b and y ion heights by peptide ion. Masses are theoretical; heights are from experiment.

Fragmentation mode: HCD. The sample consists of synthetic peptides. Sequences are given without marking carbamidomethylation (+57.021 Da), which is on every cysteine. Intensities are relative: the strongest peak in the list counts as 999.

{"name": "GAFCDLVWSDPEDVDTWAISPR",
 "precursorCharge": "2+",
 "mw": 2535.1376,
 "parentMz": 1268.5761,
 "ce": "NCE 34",
 "mass_to_charge": [175.119, 272.172, 276.134, 359.204, 436.165, 472.288, 543.325, 551.192, 664.276, 729.404, 763.344, 830.452, 945.479, 949.424, 1044.547, 1159.574, 1288.617, 1385.670, 1500.697, 1587.729, 1773.808, 1872.876],
 "h": [94, 100, 58, 231, 19, 61, 118, 63, 105, 50, 49, 328, 82, 31, 193, 78, 35, 999, 125, 230, 310, 60],
 "ion": ["y1", "y2", "b3", "y3", "b4", "y4", "y5", "b5", "b6", "y6", "b7", "y7", "y8", "b8", "y9", "y10", "y11", "y12", "y13", "y14", "y15", "y16"]}

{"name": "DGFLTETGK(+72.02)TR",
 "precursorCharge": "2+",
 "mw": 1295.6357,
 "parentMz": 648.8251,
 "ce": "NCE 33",
 "mass_to_charge": [173.056, 175.119, 276.167, 320.124, 433.208, 476.283, 533.304, 534.256, 634.352, 763.394, 864.442, 977.526],
 "h": [42, 127, 44, 405, 27, 21, 200, 18, 354, 389, 999, 355],
 "ion": ["b2", "y1", "y2", "b3", "b4", "y3", "y4", "b5", "y5", "y6", "y7", "y8"]}

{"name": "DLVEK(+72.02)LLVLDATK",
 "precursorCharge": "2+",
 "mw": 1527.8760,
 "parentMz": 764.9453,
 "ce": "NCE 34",
 "mass_to_charge": [147.113, 229.118, 248.160, 319.198, 328.187, 434.225, 457.229, 547.309, 646.377, 657.345, 759.461, 770.429, 872.545, 883.513, 1072.661, 1201.704, 1300.772],
 "h": [200, 999, 153, 231, 239, 379, 97, 433, 386, 57, 539, 63, 506, 46, 287, 375, 44],
 "ion": ["y1", "b2", "y2", "y3", "b3", "y4", "b4", "y5", "y6", "b5", "y7", "b6", "y8", "b7", "y9", "y10", "y11"]}

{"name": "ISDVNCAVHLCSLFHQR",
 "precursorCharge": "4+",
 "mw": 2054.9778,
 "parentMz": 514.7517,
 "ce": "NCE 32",
 "mass_to_charge": [175.119, 201.123, 220.622, 263.145, 294.156, 303.178, 316.150, 354.183, 440.236, 529.262, 530.771, 585.276, 587.305, 599.301, 648.305, 648.835, 684.354, 764.369, 787.421, 821.391, 870.925, 877.411, 947.452, 1060.536, 1197.595, 1296.663],
 "h": [810, 995, 63, 49, 131, 155, 323, 140, 658, 37, 42, 54, 363, 801, 160, 336, 963, 99, 227, 999, 141, 133, 255, 418, 65, 164],
 "ion": ["y1", "b2", "y3^2", "y6^3", "y4^2", "y2", "b3", "y8^3", "y3", "b5", "y8^2", "b15^3", "y4", "y9^2", "y16^3", "y10^2", "y11^2", "y12^2", "y6", "y13^2", "y14^2", "b15^2", "y7", "y8", "y9", "y10"]}

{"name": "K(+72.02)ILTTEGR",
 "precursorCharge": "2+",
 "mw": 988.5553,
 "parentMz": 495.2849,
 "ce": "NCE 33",
 "mass_to_charge": [175.119, 232.140, 314.207, 361.183, 427.292, 462.231, 563.278, 676.362, 789.446],
 "h": [67, 97, 134, 25, 30, 80, 290, 999, 172],
 "ion": ["y1", "y2", "b2", "y3", "b3", "y4", "y5", "y6", "y7"]}

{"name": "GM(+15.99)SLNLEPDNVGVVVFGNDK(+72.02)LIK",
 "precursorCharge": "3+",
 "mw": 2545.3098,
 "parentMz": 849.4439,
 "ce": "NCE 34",
 "mass_to_charge": [147.113, 205.064, 260.197, 292.096, 373.281, 405.180, 503.782, 519.223, 573.397, 632.307, 688.424, 761.350, 802.467, 859.488, 1006.557, 1087.472, 1105.625, 1186.541, 1204.694, 1243.562, 1303.762, 1342.631, 1360.783, 1441.699],
 "h": [147, 101, 94, 112, 86, 24, 71, 35, 146, 124, 82, 198, 140, 845, 999, 77, 574, 76, 279, 201, 43, 101, 149, 31],
 "ion": ["y1", "b2", "y2", "b3", "y3", "b4", "y8^2", "b5", "y4", "b6", "y5", "b7", "y6", "y7", "y8", "b10", "y9", "b11", "y10", "b12", "y11", "b13", "y12", "b14"]}

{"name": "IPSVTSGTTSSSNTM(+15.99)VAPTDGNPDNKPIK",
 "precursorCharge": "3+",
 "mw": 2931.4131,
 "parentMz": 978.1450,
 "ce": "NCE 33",
 "mass_to_charge": [147.113, 211.144, 298.176, 357.250, 397.245, 498.292, 599.388, 599.807, 648.333, 683.852, 811.467, 982.532, 1097.559, 1198.606, 1219.580, 1295.659, 1320.628, 1366.696],
 "h": [113, 107, 79, 333, 106, 107, 177, 52, 289, 86, 352, 250, 104, 120, 63, 999, 64, 365],
 "ion": ["y1", "b2", "b3", "y3", "b4", "b5", "y5", "y11^2", "y12^2", "y13^2", "y7", "y9", "y10", "y11", "b13", "y12", "b14", "y13"]}

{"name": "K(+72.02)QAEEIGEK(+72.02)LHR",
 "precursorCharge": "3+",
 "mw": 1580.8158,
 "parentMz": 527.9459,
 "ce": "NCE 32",
 "mass_to_charge": [156.593, 175.119, 200.613, 213.135, 312.178, 313.193, 329.182, 329.656, 377.714, 386.198, 400.219, 406.225, 425.262, 462.767, 529.262, 579.288, 591.809, 625.378, 627.328, 635.830, 658.304, 691.357, 704.359, 754.421, 771.388, 811.442, 828.410, 924.526, 957.452, 1053.569, 1157.568, 1182.611],
 "h": [93, 578, 3, 100, 626, 239, 464, 26, 50, 44, 172, 296, 317, 258, 171, 24, 102, 388, 472, 20, 360, 102, 11, 211, 44, 999, 22, 130, 20, 82, 12, 19],
 "ion": ["y2^2", "y1", "b3^2", "y3^2", "y2", "y4^2", "b2", "b5^2", "y5^2", "b6^2", "b3", "y6^2", "y3", "y7^2", "b4", "b9^2", "y9^2", "y4", "y10^2", "b10^2", "b5", "y11^2", "b11^2", "y5", "b6", "y6", "b7", "y7", "b8", "y8", "b9", "y9"]}

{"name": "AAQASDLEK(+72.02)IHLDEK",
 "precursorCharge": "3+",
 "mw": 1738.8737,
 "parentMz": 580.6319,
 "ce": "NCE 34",
 "mass_to_charge": [143.081, 147.113, 271.140, 276.155, 321.166, 342.177, 377.708, 391.182, 429.209, 477.766, 504.266, 542.288, 598.830, 641.325, 656.343, 699.859, 735.378, 754.409, 799.407, 954.525, 1083.568, 1196.652, 1311.679, 1398.711, 1469.748],
 "h": [609, 311, 457, 809, 43, 92, 41, 352, 12, 174, 401, 182, 374, 999, 202, 332, 317, 595, 27, 662, 568, 184, 106, 99, 32],
 "ion": ["b2", "y1", "b3", "y2", "y5^2", "b4", "y6^2", "y3", "b5", "y7^2", "y4", "y8^2", "y9^2", "y5", "y10^2", "y11^2", "y12^2", "y6", "y13^2", "y7", "y8", "y9", "y10", "y11", "y12"]}

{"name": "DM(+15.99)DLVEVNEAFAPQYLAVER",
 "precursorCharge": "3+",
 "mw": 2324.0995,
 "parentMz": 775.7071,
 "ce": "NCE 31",
 "mass_to_charge": [175.119, 263.070, 304.162, 378.097, 403.230, 439.740, 474.267, 488.267, 491.181, 523.785, 587.351, 590.249, 597.319, 719.292, 750.414, 818.360, 878.473, 932.403, 975.526, 1046.563, 1132.483, 1193.631, 1264.668],
 "h": [118, 89, 190, 126, 271, 72, 250, 548, 89, 66, 61, 232, 35, 138, 273, 238, 143, 25, 999, 21, 233, 229, 111],
 "ion": ["y1", "b2", "y2", "b3", "y3", "y7^2", "y4", "y8^2", "b4", "y9^2", "y5", "b5", "y10^2", "b6", "y6", "b7", "y7", "b8", "y8", "y9", "b10", "y10", "y11"]}

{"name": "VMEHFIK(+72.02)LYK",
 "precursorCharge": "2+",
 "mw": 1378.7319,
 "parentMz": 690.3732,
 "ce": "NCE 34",
 "mass_to_charge": [147.113, 231.116, 310.176, 360.159, 423.260, 497.218, 510.797, 623.376, 640.839, 644.286, 736.460, 757.370, 883.529, 957.486, 1020.588, 1070.570, 1149.630],
 "h": [999, 315, 760, 103, 290, 327, 563, 408, 127, 311, 352, 305, 841, 563, 310, 191, 255],
 "ion": ["y1", "b2", "y2", "b3", "y3", "b4", "y7^2", "y4", "y9^2", "b5", "y5", "b6", "y6", "b7", "y7", "b8", "y8"]}